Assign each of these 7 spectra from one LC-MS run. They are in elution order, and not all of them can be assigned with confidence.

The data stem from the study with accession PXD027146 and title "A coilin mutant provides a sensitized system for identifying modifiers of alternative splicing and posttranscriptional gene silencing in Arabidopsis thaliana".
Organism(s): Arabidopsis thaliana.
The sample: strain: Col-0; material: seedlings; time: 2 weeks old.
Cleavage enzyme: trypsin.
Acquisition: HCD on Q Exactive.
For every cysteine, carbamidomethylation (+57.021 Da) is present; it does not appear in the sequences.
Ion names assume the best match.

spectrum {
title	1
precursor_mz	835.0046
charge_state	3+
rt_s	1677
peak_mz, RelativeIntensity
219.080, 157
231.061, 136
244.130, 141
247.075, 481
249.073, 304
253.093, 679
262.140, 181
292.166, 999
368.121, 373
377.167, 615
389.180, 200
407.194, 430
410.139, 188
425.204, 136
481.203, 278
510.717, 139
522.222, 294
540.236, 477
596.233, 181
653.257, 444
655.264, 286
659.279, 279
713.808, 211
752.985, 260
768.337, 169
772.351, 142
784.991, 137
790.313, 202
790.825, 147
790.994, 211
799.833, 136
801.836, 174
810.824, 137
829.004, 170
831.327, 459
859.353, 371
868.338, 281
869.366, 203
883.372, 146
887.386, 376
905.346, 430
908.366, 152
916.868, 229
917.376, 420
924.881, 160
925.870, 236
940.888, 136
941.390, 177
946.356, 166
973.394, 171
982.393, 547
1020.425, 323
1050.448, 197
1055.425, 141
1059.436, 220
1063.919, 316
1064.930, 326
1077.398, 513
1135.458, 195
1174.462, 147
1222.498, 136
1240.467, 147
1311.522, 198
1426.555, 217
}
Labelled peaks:
810.824 → y14++
868.338 → y15++
925.870 → y16++
768.337 → b7
389.180 → y7-H2O++
655.264 → y12-NH3++
801.836 → y14-H2O++
859.353 → y15-H2O++
916.868 → y16-H2O++
829.004 → precursor-H2O+++
917.376 → y16-H2O++ M+1
Candidate: [Acetyl]-MSTPPPDDM[Oxidation]FGFDDPFSPSDSR (low); or [Acetyl]-M[Oxidation]STPPPDDMFGFDDPFSPSDSR (very low)

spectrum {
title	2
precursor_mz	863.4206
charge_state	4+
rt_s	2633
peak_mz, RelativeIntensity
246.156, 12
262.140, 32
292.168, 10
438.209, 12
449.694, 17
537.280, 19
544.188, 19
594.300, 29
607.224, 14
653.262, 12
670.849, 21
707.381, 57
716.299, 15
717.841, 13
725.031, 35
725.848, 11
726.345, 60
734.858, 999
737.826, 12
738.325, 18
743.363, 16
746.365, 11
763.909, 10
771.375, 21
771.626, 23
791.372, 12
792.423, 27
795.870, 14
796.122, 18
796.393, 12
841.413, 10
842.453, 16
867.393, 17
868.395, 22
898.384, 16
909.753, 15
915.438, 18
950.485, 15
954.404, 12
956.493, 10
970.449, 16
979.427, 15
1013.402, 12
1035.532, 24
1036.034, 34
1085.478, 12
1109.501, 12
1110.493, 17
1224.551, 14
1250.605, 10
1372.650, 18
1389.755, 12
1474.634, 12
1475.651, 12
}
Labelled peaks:
1389.755 → y14
763.909 → y15++
792.423 → y16++
1035.532 → y21++
1372.650 → y27++
915.438 → y27+++
438.209 → b5
537.280 → b6
594.300 → b7
707.381 → b8
954.404 → b20-NH3++
1036.034 → y21++ M+1
Candidate: AHGTAVGLPSEDDMGNSEVGHNALGAGRIYAQGAK (low)

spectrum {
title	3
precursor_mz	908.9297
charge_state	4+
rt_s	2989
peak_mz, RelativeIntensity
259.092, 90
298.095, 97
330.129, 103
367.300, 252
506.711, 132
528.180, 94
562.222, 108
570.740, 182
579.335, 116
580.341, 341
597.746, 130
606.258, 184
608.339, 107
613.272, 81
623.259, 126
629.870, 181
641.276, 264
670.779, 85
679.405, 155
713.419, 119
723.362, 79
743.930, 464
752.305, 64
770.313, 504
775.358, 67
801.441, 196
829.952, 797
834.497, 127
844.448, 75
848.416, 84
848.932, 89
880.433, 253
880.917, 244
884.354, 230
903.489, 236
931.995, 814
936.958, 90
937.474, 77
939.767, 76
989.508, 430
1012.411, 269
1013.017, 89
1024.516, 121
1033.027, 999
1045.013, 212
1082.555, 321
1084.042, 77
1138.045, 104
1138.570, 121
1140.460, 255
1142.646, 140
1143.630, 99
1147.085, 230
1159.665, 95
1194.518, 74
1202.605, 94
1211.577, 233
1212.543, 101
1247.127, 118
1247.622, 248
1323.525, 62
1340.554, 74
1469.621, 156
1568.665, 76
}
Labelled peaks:
579.335 → y5
834.497 → y7
1159.665 → y10
580.341 → y10++
629.870 → y11++
679.405 → y12++
743.930 → y13++
801.441 → y14++
829.952 → y15++
903.489 → y16++
931.995 → y17++
989.508 → y18++
1033.027 → y19++
1082.555 → y20++
1147.085 → y21++
1247.127 → y23++
298.095 → b2
528.180 → b4
641.276 → b5
770.313 → b6
884.354 → b7
1012.411 → b8
506.711 → b8++
1140.460 → b9
570.740 → b9++
606.258 → b10++
1340.554 → b11
670.779 → b11++
1568.665 → b13
1142.646 → y10-NH3
1024.516 → y19-NH3++
1138.570 → y21-NH3++
1202.605 → y22-H2O++
623.259 → b5-H2O
752.305 → b6-H2O
562.222 → b9-NH3++
597.746 → b10-NH3++
1323.525 → b11-NH3
613.272 → a5
1211.577 → precursor+++
259.092 → int EE
330.129 → int AEE
1247.622 → y23++ M+1
Candidate: HCETLENQQAEEVSDGFGDEVVPVEVRPGHIR (very high)

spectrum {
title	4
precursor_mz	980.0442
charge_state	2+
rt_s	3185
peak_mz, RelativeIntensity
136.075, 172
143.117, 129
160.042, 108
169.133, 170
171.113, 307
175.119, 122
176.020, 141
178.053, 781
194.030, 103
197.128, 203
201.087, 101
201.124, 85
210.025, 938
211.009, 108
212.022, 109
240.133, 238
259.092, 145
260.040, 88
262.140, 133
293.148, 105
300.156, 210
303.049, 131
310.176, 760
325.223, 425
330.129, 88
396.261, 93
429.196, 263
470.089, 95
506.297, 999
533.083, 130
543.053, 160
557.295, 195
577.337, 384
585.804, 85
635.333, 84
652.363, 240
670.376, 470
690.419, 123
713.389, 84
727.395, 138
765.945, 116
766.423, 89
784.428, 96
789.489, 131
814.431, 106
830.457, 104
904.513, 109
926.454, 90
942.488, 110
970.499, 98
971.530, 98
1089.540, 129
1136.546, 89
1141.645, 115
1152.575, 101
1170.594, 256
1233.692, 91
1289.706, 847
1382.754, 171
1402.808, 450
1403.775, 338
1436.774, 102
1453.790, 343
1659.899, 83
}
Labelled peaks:
310.176 → y2
506.297 → y4
577.337 → y5
690.419 → y6
789.489 → y7
904.513 → y8
1289.706 → y12
1402.808 → y13
765.945 → y14++
830.457 → y15++
171.113 → b2
300.156 → b3
429.196 → b4
557.295 → b5
670.376 → b6
727.395 → b7
814.431 → b8
942.488 → b9
1170.594 → b11
585.804 → b11++
635.333 → b12++
1382.754 → b13
1453.790 → b14
293.148 → y2-NH3
652.363 → b6-H2O
1152.575 → b11-H2O
1436.774 → b14-NH3
143.117 → a2
971.530 → precursor-NH3++
169.133 → int PV-CO
197.128 → int PV
201.087 → int AE
259.092 → int EE
325.223 → int PVK
330.129 → int AEE
396.261 → int APVK
136.075 → immonium Y
Candidate: VAEEKLGSQLDVLAPVKY (very high)

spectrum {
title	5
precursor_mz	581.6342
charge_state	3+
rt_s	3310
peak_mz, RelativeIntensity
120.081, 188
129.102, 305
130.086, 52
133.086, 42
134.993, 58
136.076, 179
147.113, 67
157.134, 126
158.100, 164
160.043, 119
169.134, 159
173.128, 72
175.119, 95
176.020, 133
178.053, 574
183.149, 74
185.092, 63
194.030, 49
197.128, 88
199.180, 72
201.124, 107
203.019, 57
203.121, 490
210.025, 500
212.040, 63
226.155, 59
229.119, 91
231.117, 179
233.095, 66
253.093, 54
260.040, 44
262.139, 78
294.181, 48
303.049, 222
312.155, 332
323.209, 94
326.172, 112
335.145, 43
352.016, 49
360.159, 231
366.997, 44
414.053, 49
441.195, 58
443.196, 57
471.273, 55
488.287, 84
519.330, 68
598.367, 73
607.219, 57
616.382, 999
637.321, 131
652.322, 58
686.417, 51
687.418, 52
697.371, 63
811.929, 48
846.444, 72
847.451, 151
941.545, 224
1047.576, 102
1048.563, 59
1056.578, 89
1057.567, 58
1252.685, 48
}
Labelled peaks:
147.113 → y1
294.181 → y2
519.330 → y4
616.382 → y5
941.545 → y8
471.273 → y8++
1056.578 → y9
1252.685 → y11
231.117 → b2
360.159 → b3
129.102 → y1-H2O
130.086 → y1-NH3
203.121 → a2
312.155 → int PVD
323.209 → int PPK
326.172 → int DPL
441.195 → int DPLD
443.196 → int MPVD
637.321 → int PVDPLD
120.081 → immonium F
Candidate: MVEMPVDPLDPPKFK (very high)

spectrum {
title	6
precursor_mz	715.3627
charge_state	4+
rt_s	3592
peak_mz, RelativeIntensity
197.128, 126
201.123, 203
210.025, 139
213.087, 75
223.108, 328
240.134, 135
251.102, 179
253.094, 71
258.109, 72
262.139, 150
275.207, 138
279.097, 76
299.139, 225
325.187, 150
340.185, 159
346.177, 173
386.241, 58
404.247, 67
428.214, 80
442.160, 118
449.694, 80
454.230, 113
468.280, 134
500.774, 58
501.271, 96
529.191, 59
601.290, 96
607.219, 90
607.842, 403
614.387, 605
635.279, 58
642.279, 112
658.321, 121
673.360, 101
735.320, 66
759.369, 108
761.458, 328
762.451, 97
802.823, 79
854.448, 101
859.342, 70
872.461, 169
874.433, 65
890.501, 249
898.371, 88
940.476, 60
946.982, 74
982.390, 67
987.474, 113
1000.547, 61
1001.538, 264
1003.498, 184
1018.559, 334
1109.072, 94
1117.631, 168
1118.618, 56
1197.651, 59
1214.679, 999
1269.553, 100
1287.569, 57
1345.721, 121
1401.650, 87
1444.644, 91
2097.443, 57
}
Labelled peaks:
275.207 → y2
404.247 → y3
614.387 → y5
761.458 → y6
890.501 → y7
1018.559 → y8
340.185 → y8+++
1117.631 → y9
1214.679 → y10
607.842 → y10++
1345.721 → y11
673.360 → y11++
1109.072 → y19++
201.123 → b2
642.279 → b5
386.241 → y3-H2O
1000.547 → y8-H2O
1001.538 → y8-NH3
500.774 → y8-H2O++
501.271 → y8-NH3++
1197.651 → y10-NH3
346.177 → b3-H2O
197.128 → int PV
213.087 → int DP
223.108 → int SY-CO
251.102 → int SY
258.109 → int QE
279.097 → int YD
325.187 → int PVQ
428.214 → int PDSK
442.160 → int YYD
454.230 → int PVQE
468.280 → int PIEK
529.191 → int SYYD
658.321 → int PDSKMV
Candidate: ISYYDPDSKMVTLMPVQEFPIEKK (high)

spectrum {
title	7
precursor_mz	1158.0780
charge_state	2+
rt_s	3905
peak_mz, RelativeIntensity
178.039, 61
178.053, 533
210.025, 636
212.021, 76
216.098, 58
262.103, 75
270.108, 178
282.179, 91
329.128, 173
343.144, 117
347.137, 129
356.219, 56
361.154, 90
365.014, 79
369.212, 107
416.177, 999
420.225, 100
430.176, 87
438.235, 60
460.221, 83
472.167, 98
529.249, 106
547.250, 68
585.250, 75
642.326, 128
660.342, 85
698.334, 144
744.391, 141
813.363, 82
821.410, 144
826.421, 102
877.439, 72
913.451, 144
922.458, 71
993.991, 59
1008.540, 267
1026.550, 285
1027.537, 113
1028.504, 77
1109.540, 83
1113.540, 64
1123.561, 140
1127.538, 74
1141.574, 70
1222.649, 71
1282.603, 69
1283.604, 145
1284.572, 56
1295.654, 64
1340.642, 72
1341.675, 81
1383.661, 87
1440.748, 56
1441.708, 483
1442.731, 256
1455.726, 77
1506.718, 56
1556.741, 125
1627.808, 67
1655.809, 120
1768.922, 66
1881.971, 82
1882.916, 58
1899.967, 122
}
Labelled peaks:
262.103 → y2
416.177 → y4
744.391 → y7
1441.708 → y14
1556.741 → y15
1655.809 → y16
347.137 → b3
460.221 → b4
547.250 → b5
660.342 → b6
1028.504 → b10
1899.967 → b18
329.128 → b3-H2O
529.249 → b5-H2O
642.326 → b6-H2O
1881.971 → b18-H2O
270.108 → int DPG
343.144 → int SCL-H2O
361.154 → int SCL
472.167 → int PGDSD
585.250 → int PGDSDI
Candidate: VSCLSIVDPGDSDIIKSIPGDQ (moderate); or VSCLSIVDPGDSDIIKSLPGDQ (very low)